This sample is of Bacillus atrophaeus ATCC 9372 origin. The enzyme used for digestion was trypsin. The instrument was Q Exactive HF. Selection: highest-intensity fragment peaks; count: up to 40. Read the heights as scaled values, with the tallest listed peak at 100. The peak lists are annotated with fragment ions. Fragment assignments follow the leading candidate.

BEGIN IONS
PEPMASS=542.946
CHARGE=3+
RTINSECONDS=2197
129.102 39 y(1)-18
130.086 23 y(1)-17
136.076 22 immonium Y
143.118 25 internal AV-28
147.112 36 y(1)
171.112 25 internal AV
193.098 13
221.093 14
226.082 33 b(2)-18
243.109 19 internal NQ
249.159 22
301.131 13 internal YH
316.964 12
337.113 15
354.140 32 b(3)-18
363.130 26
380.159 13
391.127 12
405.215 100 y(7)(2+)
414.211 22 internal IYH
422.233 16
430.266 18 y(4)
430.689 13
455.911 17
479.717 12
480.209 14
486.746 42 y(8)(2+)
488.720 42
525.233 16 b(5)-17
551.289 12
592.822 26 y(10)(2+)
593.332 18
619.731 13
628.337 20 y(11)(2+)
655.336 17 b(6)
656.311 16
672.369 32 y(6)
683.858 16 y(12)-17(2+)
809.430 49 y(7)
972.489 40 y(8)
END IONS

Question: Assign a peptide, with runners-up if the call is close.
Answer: ENQAVIYHQNPSVK - 0.99

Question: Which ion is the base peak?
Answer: Assignment for m/z 405.215: y(7)(2+), i.e. the last 7 residues (HQNPSVK), charge 2+.